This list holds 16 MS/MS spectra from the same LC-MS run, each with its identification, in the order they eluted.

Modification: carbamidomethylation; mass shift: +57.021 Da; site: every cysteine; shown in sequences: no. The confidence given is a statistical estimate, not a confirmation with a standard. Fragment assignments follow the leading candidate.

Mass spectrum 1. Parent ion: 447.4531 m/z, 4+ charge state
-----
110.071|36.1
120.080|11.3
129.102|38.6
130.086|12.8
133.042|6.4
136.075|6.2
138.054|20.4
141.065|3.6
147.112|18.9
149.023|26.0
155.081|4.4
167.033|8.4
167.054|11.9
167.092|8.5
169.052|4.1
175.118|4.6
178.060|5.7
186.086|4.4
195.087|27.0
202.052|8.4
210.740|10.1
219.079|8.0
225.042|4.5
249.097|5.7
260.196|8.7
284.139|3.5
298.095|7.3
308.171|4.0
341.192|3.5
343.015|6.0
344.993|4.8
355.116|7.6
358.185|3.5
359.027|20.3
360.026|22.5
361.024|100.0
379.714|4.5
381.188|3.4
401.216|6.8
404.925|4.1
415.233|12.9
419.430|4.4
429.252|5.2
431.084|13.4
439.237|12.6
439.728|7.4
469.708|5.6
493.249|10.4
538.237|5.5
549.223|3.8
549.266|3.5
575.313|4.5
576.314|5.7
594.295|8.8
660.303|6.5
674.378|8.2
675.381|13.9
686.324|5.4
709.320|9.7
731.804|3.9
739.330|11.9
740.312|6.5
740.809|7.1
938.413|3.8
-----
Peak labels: y1-H2O = 129.102, imm. H = 110.071, y1 = 147.112, y1-NH3 = 130.086, imm. F = 120.080, y2 = 260.196, y11(2+) 13C = 740.809, y11(2+) = 740.312, y10(2+) = 660.303, imm. C(cam) = 133.042, y7(2+) = 469.708, y8(2+) = 538.237, y5 = 686.324, y12(4+) = 404.925, b3 = 308.171, y11-NH3(2+) = 731.804, y7 = 938.413, y4 = 549.266
Call: IGHCPFHHDHCELK (firm)
Calculated mass: 1785.7828 Da; Explained intensity: 27%; Protein: Uncharacterized protein LOC116290938 (LOC116290938, A0A6P8HMQ5)

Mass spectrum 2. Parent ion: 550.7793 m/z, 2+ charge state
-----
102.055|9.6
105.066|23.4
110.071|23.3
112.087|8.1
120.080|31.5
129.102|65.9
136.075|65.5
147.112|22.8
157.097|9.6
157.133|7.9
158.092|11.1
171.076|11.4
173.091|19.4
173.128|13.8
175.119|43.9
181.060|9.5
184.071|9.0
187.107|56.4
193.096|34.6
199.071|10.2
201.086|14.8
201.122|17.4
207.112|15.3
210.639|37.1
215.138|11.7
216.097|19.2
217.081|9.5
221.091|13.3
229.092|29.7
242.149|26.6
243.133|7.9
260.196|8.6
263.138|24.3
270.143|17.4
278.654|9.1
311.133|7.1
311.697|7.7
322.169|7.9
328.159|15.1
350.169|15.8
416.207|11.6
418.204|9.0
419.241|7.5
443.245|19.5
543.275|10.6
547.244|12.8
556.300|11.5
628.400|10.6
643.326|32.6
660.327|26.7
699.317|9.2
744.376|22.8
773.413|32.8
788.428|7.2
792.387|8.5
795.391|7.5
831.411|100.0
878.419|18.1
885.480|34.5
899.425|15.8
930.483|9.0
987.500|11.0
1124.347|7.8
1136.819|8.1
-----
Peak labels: y7 = 831.411, y1 = 175.119, y5 = 643.326, a3 = 242.149, imm. H = 110.071, y6 = 744.376, b3 = 270.143, y7(2+) = 416.207, y4 = 556.300, b2 = 171.076, y1-NH3 = 158.092, y9 = 987.500, y8 = 930.483, imm. R-NH3 = 112.087, y5(2+) = 322.169, b8 = 795.391, y3 = 419.241
Call: [+42.0106]-AGVSTSHLMR (firm)
Calculated mass: 1099.5444 Da; Explained intensity: 29%; Protein: NADH dehydrogenase [ubiquinone] 1 beta subcomplex subunit 9 (LOC116296596, A0A6P8HYX0)

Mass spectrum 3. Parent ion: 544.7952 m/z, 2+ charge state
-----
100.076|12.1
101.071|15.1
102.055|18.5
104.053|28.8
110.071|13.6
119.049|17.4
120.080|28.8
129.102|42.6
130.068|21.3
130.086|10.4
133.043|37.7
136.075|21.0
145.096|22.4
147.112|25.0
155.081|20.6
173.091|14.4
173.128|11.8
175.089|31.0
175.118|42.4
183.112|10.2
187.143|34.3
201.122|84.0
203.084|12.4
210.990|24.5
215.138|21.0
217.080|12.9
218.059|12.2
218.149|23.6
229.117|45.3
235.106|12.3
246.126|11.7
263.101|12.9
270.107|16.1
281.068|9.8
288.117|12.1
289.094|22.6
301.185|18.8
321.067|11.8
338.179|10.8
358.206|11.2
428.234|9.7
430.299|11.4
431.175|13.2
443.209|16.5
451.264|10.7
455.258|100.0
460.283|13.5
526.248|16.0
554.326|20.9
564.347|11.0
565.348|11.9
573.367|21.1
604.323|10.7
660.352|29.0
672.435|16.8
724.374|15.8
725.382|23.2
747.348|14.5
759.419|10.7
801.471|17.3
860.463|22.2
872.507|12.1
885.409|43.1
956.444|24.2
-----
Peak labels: a2 = 201.122, b2 = 229.117, y1-H2O = 129.102, y6 = 660.352, y1 = 147.112, y2 = 218.149, y8 = 860.463, imm. E = 102.055, internal-VDDL = 443.209, b5-H2O = 526.248, internal-TVDD = 431.175, y4 = 430.299, y7 = 759.419, y1-NH3 = 130.086
Call: VETVDDLVAK (firm)
Calculated mass: 1087.5761 Da; Explained intensity: 27%; Protein: Electron transfer flavoprotein subunit beta (LOC116292106, A0A6P8HRF6)

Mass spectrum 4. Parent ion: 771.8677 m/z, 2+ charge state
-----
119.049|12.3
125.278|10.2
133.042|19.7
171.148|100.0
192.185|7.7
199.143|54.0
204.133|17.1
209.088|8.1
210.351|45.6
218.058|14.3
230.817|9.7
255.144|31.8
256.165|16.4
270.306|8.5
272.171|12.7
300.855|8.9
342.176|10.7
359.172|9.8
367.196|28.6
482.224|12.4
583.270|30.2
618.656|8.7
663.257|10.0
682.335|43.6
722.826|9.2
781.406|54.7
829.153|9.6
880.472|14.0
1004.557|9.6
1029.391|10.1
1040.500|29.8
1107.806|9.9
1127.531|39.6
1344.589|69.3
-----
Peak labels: a2 = 171.148, y12 = 1344.589, y7 = 781.406, b2 = 199.143, y6 = 682.335, y10 = 1127.531, y5 = 583.270, y9 = 1040.500, y3 = 367.196, imm. C(cam) = 133.042, y2 = 204.133, b3 = 256.165, internal-GC = 218.058, y8 = 880.472, y4 = 482.224, b6 = 663.257, internal-CVV = 359.172
Call: VVGCSCVVVTDYGK (firm)
Calculated mass: 1541.7218 Da; Explained intensity: 72%; Protein: 40S ribosomal protein S12 (LOC116295914, A0A6P8HWH4)

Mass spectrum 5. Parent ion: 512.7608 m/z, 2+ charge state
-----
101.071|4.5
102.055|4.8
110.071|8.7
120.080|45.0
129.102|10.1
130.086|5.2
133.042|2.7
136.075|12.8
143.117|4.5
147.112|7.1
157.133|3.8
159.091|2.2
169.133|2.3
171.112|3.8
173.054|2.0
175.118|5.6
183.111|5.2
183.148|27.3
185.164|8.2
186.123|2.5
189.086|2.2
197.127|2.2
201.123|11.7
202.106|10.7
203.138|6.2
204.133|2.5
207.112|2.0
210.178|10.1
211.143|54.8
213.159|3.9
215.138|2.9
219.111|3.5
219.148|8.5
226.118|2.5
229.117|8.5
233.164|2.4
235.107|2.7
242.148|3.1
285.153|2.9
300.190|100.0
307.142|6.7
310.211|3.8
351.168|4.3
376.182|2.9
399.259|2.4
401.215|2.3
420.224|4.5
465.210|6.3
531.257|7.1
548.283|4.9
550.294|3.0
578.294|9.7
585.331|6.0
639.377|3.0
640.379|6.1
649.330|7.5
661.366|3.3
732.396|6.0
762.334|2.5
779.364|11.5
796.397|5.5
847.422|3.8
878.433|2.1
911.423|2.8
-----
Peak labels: imm. F = 120.080, a2 = 201.123, y7-NH3 = 779.364, y1-H2O = 129.102, y5 = 578.294, b2 = 229.117, y6 = 649.330, y1 = 147.112, y4 = 465.210, y6-CH4SO = 585.331, y7-CH4SO = 732.396, y7 = 796.397, y1-NH3 = 130.086, y3 = 351.168, y8-CH4SO = 847.422, b3 = 376.182, y8 = 911.423, y2 = 204.133, y2-H2O = 186.123, y4-CH4SO = 401.215
Call: LDFALNM[+15.9949]GK (firm)
Calculated mass: 1023.5059 Da; Explained intensity: 30%; Protein: Pyruvate kinase (LOC116300021, A0A6P8I9C5)

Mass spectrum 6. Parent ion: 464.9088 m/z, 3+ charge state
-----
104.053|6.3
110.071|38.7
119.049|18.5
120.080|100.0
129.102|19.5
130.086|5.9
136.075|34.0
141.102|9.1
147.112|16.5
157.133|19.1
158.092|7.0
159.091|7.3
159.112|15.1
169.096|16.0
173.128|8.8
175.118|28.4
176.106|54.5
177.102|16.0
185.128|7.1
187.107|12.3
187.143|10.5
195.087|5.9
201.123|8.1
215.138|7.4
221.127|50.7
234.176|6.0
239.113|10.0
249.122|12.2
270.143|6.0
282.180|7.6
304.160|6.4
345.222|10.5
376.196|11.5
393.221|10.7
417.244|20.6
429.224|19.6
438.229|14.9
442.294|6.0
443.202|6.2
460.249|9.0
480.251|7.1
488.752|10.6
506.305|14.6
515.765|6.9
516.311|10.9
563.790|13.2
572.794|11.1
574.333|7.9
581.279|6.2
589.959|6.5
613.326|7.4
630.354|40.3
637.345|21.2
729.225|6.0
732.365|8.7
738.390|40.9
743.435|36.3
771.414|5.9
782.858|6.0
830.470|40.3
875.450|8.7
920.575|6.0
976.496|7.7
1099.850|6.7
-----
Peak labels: imm. F = 120.080, a2 = 221.127, y6 = 738.390, imm. H = 110.071, y1 = 175.118, y5 = 637.345, y7-H2O(2+) = 429.224, internal-LA-CO = 157.133, internal-PA = 169.096, y7(2+) = 438.229, y4 = 506.305, y10-H2O(2+) = 563.790, b2 = 249.122, y3-NH3 = 376.196, y10(2+) = 572.794, y3 = 393.221, y8(2+) = 488.752, internal-TH = 239.113, internal-PA-CO = 141.102, y7 = 875.450, y8 = 976.496, internal-LA = 185.128, y1-NH3 = 158.092, imm. M = 104.053, internal-TPA = 270.143
Call: FTPATHTMLAFR (firm)
Calculated mass: 1391.7020 Da; Explained intensity: 49%; Protein: Alanine--glyoxylate aminotransferase (LOC116301113, A0A6P8IH56)

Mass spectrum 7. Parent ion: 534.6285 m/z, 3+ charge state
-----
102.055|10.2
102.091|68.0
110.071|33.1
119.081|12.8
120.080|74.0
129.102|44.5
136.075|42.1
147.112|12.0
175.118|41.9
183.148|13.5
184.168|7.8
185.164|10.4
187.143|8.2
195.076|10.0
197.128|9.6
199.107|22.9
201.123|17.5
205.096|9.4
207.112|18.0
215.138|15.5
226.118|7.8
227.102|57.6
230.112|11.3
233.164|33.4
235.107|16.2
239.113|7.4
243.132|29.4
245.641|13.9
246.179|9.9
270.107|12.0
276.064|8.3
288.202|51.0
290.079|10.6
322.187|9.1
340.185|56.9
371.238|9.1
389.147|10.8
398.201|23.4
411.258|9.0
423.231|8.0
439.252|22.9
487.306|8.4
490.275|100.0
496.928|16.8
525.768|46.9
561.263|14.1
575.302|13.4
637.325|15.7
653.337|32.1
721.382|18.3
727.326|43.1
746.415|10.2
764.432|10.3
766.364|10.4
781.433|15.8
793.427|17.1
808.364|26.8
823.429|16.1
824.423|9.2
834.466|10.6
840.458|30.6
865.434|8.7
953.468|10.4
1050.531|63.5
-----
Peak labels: y4 = 490.275, imm. F = 120.080, y9 = 1050.531, b3 = 340.185, y9(2+) = 525.768, imm. Y = 136.075, y1 = 175.118, y5 = 653.337, internal-PGDK = 398.201, internal-PEIV = 439.252, y13(3+) = 496.928, y6 = 781.433, internal-PGDKY = 561.263, y4(2+) = 245.641, a2 = 183.148, y10(2+) = 575.302, internal-PGD = 270.107, imm. E = 102.055
Call: LPEIVPGDKYPFAR (firm)
Calculated mass: 1600.8613 Da; Explained intensity: 42%; Protein: Uncharacterized protein LOC116300603 (LOC116300603, A0A6P8ICM1)

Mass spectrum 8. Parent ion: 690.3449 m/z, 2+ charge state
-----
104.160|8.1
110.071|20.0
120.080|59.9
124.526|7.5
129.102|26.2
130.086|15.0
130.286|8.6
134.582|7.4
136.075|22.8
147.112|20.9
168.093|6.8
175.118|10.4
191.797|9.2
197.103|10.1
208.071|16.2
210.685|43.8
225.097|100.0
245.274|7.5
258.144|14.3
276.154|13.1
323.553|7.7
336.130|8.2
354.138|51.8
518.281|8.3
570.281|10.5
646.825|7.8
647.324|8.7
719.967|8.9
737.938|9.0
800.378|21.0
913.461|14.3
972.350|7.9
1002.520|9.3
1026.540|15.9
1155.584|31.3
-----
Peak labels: b2 = 225.097, imm. F = 120.080, b3 = 354.138, y9 = 1155.584, y1-H2O = 129.102, y6 = 800.378, y1 = 147.112, imm. H = 110.071, y8 = 1026.540, y1-NH3 = 130.086, y7 = 913.461, y2-H2O = 258.144, y2 = 276.154, a2 = 197.103, y10(2+) 13C = 647.324, b3-H2O = 336.130, y10(2+) = 646.825
Call: SHEILTEFFEK (firm)
Calculated mass: 1378.6769 Da; Explained intensity: 68%; Protein: Peptidase M20 domain-containing protein 2 (LOC116304721, A0A6P8IWG2)

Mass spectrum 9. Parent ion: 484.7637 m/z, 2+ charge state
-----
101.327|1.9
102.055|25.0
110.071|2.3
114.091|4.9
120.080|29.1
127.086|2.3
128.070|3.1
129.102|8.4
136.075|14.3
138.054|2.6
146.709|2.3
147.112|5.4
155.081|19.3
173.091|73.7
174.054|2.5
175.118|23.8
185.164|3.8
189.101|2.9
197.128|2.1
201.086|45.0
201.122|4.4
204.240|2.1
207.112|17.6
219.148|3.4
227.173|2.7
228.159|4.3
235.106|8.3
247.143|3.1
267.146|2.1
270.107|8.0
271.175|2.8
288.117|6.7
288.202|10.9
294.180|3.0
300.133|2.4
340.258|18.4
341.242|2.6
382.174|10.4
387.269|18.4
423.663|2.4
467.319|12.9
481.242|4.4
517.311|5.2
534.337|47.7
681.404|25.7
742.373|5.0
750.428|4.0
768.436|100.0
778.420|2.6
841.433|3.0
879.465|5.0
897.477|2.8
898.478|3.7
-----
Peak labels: y6 = 768.436, a2 = 173.091, y4 = 534.337, b2 = 201.086, imm. F = 120.080, y5 = 681.404, imm. E = 102.055, y1 = 175.118, y3 = 387.269, internal-SF-CO = 207.112, y2 = 288.202, internal-SFF = 382.174, internal-SF = 235.106, b3-H2O = 270.107, b3 = 288.117, y4-NH3 = 517.311, y7-H2O = 879.465, internal-SFFV = 481.242, y6-H2O = 750.428, internal-FV-CO = 219.148, internal-FV = 247.143, y7 = 897.477, y2-NH3 = 271.175
Call: AESFFVLR (firm)
Calculated mass: 967.5127 Da; Explained intensity: 76%; Protein: Actin-related protein 2/3 complex subunit 4 (LOC116294577, A0A6P8HZG8)

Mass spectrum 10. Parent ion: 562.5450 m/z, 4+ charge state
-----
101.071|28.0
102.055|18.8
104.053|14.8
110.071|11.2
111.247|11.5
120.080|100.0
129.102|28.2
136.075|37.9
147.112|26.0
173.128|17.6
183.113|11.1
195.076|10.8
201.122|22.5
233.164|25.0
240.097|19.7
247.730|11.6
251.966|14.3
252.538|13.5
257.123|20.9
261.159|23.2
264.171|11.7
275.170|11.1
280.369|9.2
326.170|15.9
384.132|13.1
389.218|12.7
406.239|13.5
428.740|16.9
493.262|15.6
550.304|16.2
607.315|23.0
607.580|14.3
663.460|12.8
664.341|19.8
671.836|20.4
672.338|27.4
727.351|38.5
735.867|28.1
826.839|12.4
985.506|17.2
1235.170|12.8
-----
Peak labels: imm. F = 120.080, y12-NH3(2+) = 727.351, imm. Y = 136.075, y1-H2O = 129.102, y12(2+) = 735.867, imm. Q = 101.071, y11(2+) 13C = 672.338, y1 = 147.112, a2 = 233.164, b2 = 261.159, y10(2+) = 607.315, internal-QQ = 257.123, y11(2+) = 671.836, b5 = 664.341, imm. E = 102.055, y8 = 985.506, y7(2+) = 428.740, y8(2+) = 493.262, b3 = 389.218, imm. H = 110.071
Call: FLQQFLQEDIEGHRPVYK (firm)
Calculated mass: 2246.1484 Da; Explained intensity: 65%; Protein: Nesprin-1-like (LOC116308019, A0A6P8J3K3)

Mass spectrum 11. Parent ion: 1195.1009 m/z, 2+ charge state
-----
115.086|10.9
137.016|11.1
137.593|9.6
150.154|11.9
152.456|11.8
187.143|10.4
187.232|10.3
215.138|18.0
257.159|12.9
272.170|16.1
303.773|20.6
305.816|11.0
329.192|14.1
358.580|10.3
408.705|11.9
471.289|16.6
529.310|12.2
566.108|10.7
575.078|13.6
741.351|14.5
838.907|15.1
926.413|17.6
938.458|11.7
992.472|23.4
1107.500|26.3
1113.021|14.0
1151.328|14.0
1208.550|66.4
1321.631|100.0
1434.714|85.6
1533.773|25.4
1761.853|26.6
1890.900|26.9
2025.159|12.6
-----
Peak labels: y12 = 1321.631, y13 = 1434.714, y11 = 1208.550, y17 = 1890.900, y16 = 1761.853, y10 = 1107.500, y14 = 1533.773, y9 = 992.472, b2 = 215.138, y2 = 272.170, y3 = 329.192, y5 = 529.310, b10-NH3 = 938.458, a2 = 187.143
Call: TIAGGVENNVIITDNFSDLSGPR (firm)
Calculated mass: 2388.1921 Da; Explained intensity: 64%; Protein: Uncharacterized protein LOC116289889 (LOC116289889, A0A6P8HJ35)

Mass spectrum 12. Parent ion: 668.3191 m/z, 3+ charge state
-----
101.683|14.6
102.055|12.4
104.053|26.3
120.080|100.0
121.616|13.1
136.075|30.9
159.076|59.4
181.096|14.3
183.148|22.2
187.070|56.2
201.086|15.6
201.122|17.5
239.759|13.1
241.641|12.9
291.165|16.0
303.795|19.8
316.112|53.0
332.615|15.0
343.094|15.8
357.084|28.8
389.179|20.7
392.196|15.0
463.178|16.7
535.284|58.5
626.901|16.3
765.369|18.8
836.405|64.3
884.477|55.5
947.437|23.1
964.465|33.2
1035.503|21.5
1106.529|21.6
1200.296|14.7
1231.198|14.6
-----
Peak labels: imm. F = 120.080, y8 = 836.405, a2 = 159.076, y5 = 535.284, b2 = 187.070, b3 = 316.112, y9 = 964.465, y9-NH3 = 947.437, y11 = 1106.529, y10 = 1035.503, internal-PFGS = 389.179, y7 = 765.369, b4 = 463.178, y3 = 291.165, internal-AE = 201.086, imm. E = 102.055
Call: DAEFVSTFAAQAETPFGSK (firm)
Calculated mass: 2001.9320 Da; Explained intensity: 62%; Protein: Myosin-10-like (LOC116307794, A0A6P8J216)

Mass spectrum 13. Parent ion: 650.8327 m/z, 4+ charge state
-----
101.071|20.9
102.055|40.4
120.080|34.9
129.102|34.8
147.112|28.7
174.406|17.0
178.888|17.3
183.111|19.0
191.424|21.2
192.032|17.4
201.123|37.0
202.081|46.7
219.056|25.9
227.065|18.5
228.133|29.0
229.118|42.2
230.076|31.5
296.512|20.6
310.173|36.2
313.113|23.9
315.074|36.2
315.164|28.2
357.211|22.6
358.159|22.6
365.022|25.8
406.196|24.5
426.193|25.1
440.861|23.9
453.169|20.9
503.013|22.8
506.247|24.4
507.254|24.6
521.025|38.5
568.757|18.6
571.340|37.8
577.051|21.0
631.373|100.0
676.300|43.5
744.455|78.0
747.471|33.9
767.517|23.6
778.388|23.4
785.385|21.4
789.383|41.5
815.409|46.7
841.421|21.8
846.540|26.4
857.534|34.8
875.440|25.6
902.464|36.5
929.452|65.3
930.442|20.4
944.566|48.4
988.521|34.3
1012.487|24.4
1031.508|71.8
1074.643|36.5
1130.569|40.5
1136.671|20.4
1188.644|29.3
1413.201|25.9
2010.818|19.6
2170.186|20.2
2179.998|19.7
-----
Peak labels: y8 = 1031.508, b8 = 929.452, b7 = 815.409, y5 = 676.300, y6 = 789.383, y9 = 1130.569, imm. E = 102.055, b5 = 571.340, y7 = 902.464, y2 = 310.173, y1-H2O = 129.102, y1 = 147.112, internal-NSL = 315.164, y8-H2O(2+) = 507.254, b9-NH3(2+) = 506.247, y13-NH3(2+) = 778.388, internal-IED = 358.159, b3 = 357.211, imm. Q = 101.071
Call: KVETIEDNVQNSLVEILNHDYK (firm)
Calculated mass: 2599.3130 Da; Explained intensity: 34%; Protein: phenylalanine--tRNA ligase (LOC116287962, A0A6P8HDA5)

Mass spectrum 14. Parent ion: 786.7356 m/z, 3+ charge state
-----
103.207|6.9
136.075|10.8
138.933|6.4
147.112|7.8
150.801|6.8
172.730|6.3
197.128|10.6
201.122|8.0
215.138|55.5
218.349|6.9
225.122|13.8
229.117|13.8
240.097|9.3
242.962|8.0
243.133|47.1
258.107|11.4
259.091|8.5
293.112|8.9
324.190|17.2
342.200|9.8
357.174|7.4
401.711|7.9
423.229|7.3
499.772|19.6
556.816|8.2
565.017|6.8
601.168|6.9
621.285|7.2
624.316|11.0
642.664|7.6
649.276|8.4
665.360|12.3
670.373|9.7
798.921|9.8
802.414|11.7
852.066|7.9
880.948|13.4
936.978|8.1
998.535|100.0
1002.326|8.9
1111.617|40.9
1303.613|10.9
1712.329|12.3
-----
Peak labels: y8 = 998.535, a2 = 215.138, b2 = 243.133, y9 = 1111.617, y8(2+) = 499.772, b3-H2O = 324.190, b2-H2O = 225.122, internal-VE = 229.117, y5 = 665.360, y6 = 802.414, internal-EQ = 258.107, imm. Y = 136.075, internal-PV = 197.128, b3 = 342.200, y13(2+) = 798.921, internal-EQ-H2O = 240.097, internal-YE = 293.112, internal-EE = 259.091, internal-VE-CO = 201.122, y6(2+) = 401.711, internal-VEQ = 357.174, y3 = 423.229
Call: ELVEQYEENILPVHELFTR (good)
Calculated mass: 2357.1903 Da; Explained intensity: 71%; Protein: Nesprin-1-like (LOC116308019, A0A6P8J3K3)

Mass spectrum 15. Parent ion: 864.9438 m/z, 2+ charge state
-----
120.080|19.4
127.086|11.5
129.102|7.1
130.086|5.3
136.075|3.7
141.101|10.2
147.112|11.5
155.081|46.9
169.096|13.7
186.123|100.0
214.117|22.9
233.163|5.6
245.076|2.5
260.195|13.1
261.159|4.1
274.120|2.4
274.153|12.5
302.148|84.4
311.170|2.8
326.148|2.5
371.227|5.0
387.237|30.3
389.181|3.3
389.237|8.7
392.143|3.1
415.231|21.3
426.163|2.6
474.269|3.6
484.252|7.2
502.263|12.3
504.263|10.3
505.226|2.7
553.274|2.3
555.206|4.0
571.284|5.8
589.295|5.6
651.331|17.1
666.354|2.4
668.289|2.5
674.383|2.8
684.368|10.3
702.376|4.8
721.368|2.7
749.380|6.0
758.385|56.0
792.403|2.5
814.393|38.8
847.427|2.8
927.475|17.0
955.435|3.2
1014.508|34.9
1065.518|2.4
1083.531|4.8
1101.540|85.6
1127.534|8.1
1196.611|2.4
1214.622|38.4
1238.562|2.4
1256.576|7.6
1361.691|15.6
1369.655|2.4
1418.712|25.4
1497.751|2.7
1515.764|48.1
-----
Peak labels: a2 = 186.123, y9 = 1101.540, internal-PGF = 302.148, y13(2+) = 758.385, y13 = 1515.764, internal-PG = 155.081, y6 = 814.393, y10 = 1214.622, y8 = 1014.508, y12 = 1418.712, b2 = 214.117, internal-PGFL = 415.231, imm. F = 120.080, y5 = 651.331, y7 = 927.475, y11 = 1361.691, y2 = 260.195, internal-PGFLS = 502.263, internal-PG-CO = 127.086, y1 = 147.112, y4 = 504.263, y3 = 389.237, y1-H2O = 129.102, y13-H2O(2+) = 749.380, internal-PGFLSS = 589.295, internal-FL-CO = 233.163, y1-NH3 = 130.086, y3-H2O = 371.227, y9-H2O = 1083.531, internal-FL = 261.159, internal-YFDE = 555.206, imm. Y = 136.075, internal-FDE = 392.143, b3 = 311.170, y13-H2O = 1497.751, internal-FDEL = 505.226, internal-YFD = 426.163, internal-DE = 245.076, y10-H2O = 1196.611
Call: NVPGFLSSIYFDELK (firm)
Calculated mass: 1727.8770 Da; Explained intensity: 84%; Protein: Extended synaptotagmin-2-A-like isoform X1 (LOC116301742, A0A6P8IIN0)

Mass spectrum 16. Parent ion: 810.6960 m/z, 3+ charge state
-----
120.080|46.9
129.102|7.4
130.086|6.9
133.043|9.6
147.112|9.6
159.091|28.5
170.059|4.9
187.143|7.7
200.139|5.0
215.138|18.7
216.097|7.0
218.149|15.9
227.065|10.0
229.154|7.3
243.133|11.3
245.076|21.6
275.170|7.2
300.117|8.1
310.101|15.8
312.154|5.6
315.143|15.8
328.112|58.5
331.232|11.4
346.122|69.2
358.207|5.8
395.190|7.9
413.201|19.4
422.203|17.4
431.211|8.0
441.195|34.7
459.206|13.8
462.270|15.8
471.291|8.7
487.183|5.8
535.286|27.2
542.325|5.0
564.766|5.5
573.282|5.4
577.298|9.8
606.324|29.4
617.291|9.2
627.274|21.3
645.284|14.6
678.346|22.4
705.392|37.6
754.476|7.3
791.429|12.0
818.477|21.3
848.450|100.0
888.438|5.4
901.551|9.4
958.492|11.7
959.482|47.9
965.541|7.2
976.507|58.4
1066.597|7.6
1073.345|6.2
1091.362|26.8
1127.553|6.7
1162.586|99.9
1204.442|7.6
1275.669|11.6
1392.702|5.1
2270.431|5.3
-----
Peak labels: imm. F = 120.080, y6 = 705.392, y5 = 606.324, y4 = 535.286, b10 = 1091.362, y7 = 818.477, a2 = 215.138, y3 = 422.203, b2 = 243.133, imm. C(cam) = 133.043, y1 = 147.112, y8-CH4SO = 901.551, y4-CH4SO = 471.291, b11 = 1204.442, y9 = 1066.597, y1-H2O = 129.102, y7-CH4SO = 754.476, y8 = 965.541, y2 = 275.170, y1-NH3 = 130.086, b10-H2O = 1073.345, y3-CH4SO = 358.207, y5-CH4SO = 542.325
Call: LEDSDDDADDLCTFIVALM[+15.9949]QK (firm)
Calculated mass: 2429.0614 Da; Explained intensity: 29%; Protein: Calpain-B-like isoform X1 (LOC116292719, A0A6P8HTG6)

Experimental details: Taxon: Actinia fragacea. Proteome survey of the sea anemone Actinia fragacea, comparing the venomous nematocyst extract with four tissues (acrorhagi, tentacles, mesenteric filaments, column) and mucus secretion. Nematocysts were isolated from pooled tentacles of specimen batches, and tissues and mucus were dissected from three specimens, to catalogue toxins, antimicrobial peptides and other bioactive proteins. Proteins were cut into peptides with trypsin. Instrument used: Q Exactive HF.